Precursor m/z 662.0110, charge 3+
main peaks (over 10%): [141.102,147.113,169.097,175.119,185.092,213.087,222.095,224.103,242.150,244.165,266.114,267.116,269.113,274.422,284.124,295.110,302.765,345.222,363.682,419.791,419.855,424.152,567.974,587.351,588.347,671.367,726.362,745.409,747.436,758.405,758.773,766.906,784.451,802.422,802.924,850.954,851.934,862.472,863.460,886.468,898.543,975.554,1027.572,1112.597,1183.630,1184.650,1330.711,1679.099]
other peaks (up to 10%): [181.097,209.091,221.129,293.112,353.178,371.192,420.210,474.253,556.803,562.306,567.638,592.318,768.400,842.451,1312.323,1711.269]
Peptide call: DPAPATTFAHLDATTVLSR
Assignment confidence: 0.99
PTMs: none; Elemental formula: C87H138N24O29; Bond coverage: 11 of 18; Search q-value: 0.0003; Observed mass: 1983.011 Da; Specificity: one end was not made by the enzyme
Explained peaks: 141.102 internal PA-CO, 169.097 internal PA, 175.119 y1, 185.092 a2, 213.087 b2, 266.114 b3-H2O, 284.124 b3, 371.192 internal PATT, 556.803 y10^2, 567.638 y16^3, 567.974 y16^3 13C, 592.318 y11^2, 747.436 y7, 758.405 y14-NH3^2, 766.906 y14^2, 802.422 y15^2, 802.924 y15^2 13C, 842.451 y16-NH3^2, 850.954 y16^2, 862.472 y8, 886.468 y17^2, 975.554 y9, 1112.597 y10, 1183.630 y11, 1330.711 y12

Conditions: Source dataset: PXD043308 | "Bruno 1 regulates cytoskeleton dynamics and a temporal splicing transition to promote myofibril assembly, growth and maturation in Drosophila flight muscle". The origin of the sample is Drosophila melanogaster. Conditions of this sample: material: flight muscle. The digest was prepared with trypsin. Fragmentation was carried out by HCD, with Q Exactive HF as the instrument.